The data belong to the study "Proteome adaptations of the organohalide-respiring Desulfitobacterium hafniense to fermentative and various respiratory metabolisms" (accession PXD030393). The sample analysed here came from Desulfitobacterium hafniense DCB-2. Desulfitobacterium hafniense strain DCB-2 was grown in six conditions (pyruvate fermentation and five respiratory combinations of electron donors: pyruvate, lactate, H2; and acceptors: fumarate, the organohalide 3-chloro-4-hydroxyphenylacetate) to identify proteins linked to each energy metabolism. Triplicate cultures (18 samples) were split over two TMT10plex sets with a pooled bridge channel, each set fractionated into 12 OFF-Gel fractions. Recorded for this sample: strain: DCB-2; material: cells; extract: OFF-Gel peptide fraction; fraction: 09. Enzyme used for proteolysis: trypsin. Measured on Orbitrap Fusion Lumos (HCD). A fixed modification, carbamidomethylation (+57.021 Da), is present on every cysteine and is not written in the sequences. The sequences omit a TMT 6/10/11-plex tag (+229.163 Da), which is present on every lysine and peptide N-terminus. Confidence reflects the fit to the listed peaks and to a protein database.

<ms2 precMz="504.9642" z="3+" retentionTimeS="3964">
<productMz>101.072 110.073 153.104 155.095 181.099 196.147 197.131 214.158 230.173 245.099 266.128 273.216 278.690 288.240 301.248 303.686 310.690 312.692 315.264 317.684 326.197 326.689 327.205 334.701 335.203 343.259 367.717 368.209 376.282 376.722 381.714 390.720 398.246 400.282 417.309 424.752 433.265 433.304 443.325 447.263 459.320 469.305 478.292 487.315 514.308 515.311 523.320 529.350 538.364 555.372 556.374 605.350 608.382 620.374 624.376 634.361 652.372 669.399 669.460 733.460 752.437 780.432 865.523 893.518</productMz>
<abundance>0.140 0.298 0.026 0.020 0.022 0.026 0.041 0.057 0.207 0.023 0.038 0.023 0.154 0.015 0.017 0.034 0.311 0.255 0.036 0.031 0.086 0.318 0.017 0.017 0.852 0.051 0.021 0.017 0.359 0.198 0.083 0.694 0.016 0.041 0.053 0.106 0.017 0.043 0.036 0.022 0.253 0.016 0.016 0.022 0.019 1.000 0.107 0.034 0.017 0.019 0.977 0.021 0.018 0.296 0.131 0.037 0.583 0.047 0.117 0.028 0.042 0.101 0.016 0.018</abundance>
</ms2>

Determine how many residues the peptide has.
It contains 9 residues.

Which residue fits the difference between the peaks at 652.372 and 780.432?
They sit 128.060 apart, and that matches glutamine (Q) (residue mass 128.059).

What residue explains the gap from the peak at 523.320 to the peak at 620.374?
The match is proline (P): gap 97.054, residue mass 97.053.

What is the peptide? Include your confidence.
IGDHQLPM(+15.99)K (confidence 99%)

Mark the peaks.
376.282: y1
523.320: y2
620.374: y3
310.690: y3++
733.460: y4
343.259: b1
400.282: b2
515.311: b3
652.372: b4
326.689: b4++
780.432: b5
390.720: b5++
893.518: b6
447.263: b6++
459.320: y2-CH4SO
556.374: y3-CH4SO
278.690: y3-CH4SO++
669.460: y4-CH4SO
634.361: b4-H2O
317.684: b4-H2O++
381.714: b5-H2O++
315.264: a1
487.315: a3
624.376: a4
752.437: a5
865.523: a6
245.099: PM(+15.99) internal
266.128: HQ internal
101.072: immonium Q
110.073: immonium H
230.173: whole tag